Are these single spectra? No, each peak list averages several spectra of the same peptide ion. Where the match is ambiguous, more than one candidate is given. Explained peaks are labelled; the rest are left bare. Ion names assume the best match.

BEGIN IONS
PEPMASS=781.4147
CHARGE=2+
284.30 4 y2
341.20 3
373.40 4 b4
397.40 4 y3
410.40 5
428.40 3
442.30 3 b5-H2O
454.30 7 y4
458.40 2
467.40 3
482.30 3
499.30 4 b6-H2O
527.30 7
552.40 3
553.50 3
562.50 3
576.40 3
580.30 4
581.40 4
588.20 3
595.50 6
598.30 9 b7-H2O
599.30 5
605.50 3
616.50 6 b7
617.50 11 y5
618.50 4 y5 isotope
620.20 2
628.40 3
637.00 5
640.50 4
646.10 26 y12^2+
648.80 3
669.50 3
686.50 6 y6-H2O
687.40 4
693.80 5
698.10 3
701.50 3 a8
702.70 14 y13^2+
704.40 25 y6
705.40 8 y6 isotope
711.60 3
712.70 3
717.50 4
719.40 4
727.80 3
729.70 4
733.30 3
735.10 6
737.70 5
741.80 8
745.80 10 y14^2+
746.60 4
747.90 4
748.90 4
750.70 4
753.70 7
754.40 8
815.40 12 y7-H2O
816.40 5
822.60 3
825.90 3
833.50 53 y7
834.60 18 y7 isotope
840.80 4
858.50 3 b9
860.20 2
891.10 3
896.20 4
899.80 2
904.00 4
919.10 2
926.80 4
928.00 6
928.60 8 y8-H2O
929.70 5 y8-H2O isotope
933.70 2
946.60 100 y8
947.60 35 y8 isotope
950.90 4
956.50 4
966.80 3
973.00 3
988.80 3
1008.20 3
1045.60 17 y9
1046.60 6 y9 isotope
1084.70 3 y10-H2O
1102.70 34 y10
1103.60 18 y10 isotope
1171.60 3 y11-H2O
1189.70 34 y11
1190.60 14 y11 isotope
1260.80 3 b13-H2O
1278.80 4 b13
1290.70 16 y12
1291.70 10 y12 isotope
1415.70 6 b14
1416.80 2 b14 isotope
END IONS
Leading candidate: ASITSGVIESYGLHK
Assignment confidence: 99%
Close rivals: none
Monoisotopic mass: 1560.8148 Da | Intensity explained: 70% | Protein match: Urease (ure1, O00084) | Location: 763-777 | Order not fixed by the main ion series: none

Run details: The sample under study is from Schizosaccharomyces pombe. Which fragmentation method? CID. MS2 resolution: low (0.5 m/z tolerance).